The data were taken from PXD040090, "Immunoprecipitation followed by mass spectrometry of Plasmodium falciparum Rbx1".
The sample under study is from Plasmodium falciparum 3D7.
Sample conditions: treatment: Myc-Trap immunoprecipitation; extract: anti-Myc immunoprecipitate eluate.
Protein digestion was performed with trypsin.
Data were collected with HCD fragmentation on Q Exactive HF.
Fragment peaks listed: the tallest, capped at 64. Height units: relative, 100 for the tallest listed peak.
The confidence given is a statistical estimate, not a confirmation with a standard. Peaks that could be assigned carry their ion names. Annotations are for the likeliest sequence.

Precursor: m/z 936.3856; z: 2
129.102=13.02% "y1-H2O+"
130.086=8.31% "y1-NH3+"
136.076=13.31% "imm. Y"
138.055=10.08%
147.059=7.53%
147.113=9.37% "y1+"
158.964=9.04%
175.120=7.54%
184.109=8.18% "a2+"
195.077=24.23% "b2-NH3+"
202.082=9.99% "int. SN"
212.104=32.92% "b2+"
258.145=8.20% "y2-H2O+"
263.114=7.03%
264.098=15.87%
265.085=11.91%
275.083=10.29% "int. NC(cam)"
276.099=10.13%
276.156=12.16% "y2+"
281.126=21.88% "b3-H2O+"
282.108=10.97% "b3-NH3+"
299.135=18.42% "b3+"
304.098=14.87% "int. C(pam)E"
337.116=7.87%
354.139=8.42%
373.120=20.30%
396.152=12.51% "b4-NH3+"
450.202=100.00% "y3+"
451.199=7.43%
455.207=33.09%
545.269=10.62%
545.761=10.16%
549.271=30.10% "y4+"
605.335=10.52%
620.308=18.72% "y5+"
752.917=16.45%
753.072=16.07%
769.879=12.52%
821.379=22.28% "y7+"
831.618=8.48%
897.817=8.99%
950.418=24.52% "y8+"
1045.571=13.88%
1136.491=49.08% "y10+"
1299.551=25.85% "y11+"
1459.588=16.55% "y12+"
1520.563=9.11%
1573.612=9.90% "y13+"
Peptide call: NPSNC(cam)YGEESNAVC(pam)EK
Chance of being right: 90%
Modifications: carbamidomethylation on C5 and propionamide on C14 | Molecular formula: C74H114N22O31S2 | Precursor mass error: +5.6 ppm | Share of listed intensity explained: 66% | Source protein: Alpha-2-macroglobulin (A2M, Q7SIH1) | Organism: Bos taurus | Order not shown by the fragments: N1-P2, G7-E8, S10-N11